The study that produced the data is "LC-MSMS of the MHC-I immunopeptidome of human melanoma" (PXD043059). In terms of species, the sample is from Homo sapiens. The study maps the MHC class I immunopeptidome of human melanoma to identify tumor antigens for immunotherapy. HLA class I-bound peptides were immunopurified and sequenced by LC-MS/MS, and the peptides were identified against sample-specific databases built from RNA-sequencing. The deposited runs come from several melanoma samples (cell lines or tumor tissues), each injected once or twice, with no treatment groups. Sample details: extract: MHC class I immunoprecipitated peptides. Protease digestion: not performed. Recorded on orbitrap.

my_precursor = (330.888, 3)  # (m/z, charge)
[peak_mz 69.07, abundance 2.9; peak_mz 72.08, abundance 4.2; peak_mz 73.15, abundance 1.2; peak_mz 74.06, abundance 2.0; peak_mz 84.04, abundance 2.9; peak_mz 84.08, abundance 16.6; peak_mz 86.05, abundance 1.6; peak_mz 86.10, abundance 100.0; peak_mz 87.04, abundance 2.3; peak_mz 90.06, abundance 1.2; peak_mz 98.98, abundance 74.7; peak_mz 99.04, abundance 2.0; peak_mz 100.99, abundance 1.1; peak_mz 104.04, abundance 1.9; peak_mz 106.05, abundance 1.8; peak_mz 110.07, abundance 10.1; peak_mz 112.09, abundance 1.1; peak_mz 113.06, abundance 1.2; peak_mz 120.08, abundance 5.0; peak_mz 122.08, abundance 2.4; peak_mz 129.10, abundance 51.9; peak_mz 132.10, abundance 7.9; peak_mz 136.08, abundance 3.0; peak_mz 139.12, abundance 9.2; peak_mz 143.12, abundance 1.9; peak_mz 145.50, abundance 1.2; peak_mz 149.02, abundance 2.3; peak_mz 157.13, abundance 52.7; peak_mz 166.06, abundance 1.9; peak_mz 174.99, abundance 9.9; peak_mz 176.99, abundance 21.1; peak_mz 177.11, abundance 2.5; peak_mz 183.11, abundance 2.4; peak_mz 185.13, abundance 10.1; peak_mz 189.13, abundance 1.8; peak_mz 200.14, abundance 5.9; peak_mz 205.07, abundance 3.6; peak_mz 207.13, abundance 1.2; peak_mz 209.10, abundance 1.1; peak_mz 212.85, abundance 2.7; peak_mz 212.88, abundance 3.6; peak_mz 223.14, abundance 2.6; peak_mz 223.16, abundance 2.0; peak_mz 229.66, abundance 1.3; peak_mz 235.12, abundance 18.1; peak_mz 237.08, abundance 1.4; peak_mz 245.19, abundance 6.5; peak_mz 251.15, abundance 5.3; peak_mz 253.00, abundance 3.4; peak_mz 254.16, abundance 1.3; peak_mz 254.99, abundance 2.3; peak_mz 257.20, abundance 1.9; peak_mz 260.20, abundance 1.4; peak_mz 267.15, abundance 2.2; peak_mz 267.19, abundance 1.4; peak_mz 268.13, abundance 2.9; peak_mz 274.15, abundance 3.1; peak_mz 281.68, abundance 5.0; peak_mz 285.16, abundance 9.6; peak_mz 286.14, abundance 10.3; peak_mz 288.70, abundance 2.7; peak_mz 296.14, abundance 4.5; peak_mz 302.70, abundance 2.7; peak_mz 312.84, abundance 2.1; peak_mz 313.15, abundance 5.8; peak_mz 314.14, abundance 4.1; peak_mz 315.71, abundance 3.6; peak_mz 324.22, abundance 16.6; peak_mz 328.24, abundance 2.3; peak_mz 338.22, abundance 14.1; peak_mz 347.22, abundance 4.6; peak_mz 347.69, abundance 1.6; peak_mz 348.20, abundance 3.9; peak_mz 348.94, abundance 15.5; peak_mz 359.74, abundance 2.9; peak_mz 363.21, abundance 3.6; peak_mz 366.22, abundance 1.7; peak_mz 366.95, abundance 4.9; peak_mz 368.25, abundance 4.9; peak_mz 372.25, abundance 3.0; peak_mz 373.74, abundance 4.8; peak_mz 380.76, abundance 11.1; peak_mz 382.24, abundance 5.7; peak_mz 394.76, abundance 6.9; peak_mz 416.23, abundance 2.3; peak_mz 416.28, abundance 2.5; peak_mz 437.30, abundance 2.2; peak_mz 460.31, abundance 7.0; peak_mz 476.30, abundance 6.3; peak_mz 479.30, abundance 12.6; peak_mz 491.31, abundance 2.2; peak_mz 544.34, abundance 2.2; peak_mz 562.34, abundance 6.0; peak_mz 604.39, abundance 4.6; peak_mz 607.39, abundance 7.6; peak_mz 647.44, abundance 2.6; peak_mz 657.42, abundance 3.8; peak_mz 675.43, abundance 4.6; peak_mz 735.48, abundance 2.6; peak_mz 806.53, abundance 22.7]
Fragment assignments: K-NH3 immonium = 84.08 | L/I immonium = 86.10 | H immonium = 110.07 | y1 = 132.10 | a2 = 157.13 | b2 = 185.13 | y2 = 245.19 | int AKK = 328.24 | int PHI = 348.20 | y6-NH3 2+ = 359.74 | int KPH = 363.21 | y6 2+ = 368.25 | b7 2+ = 373.74 | y3 = 382.24 | y8 2+ = 460.31 | int KPHI = 476.30 | y4 = 479.30 | int KKPH = 491.31 | y5 = 607.39 | y6 = 735.48 | y7 = 806.53
Proposed peptide: ALAKKPHII (0.99)
Theoretical neutral mass: 989.6386 Da
Matched intensity: 40%
Cleavages seen: 8 of 8
Protein match: Probable ATP-dependent RNA helicase DDX47 (DDX47, Q9H0S4)
Organism: Homo sapiens
Measured neutral mass: 989.642 Da